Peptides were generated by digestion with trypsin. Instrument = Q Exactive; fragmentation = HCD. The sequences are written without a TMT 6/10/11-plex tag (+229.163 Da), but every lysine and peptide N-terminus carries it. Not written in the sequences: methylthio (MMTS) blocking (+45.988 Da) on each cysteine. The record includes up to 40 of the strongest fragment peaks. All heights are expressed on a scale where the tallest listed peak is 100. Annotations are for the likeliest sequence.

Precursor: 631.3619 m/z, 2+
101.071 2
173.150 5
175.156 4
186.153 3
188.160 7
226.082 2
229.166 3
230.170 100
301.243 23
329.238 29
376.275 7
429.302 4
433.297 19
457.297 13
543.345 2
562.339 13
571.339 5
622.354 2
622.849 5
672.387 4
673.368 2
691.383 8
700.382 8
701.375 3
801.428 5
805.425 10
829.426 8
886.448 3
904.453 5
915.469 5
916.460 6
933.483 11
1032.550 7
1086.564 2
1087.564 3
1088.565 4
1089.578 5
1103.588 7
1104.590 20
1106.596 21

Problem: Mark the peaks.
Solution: {"y1 +K": 376.28, "y2 +G": 433.30, "y3 +E": 562.34, "y4 +E": 691.38, "y5 +N": 805.43, "y6 +Q": 933.48, "b1 +V": 329.24, "b2 +Q": 457.30, "b3 +N": 571.34, "b4 +E": 700.38, "b5 +E": 829.43, "b6 +G": 886.45, "y4-H2O": 673.37, "y6-H2O": 915.47, "y6-NH3": 916.46, "a1": 301.24, "a2": 429.30, "a3": 543.35, "a4": 672.39, "a5": 801.43, "precursor-H2O 2+": 622.35, "precursor-NH3 2+": 622.85, "imm. Q": 101.07, "whole tag": 230.17}

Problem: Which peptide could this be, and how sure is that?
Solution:
1. VQNEEGK [0.99]

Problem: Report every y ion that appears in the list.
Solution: y1, y2, y3, y4, y5 and y6.

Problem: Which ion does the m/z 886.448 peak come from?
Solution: Peak at m/z 886.448, assigned b6: the first 6 residues (VQNEEG), charge 1+.

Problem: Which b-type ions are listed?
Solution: b1, b2, b3, b4, b5 and b6.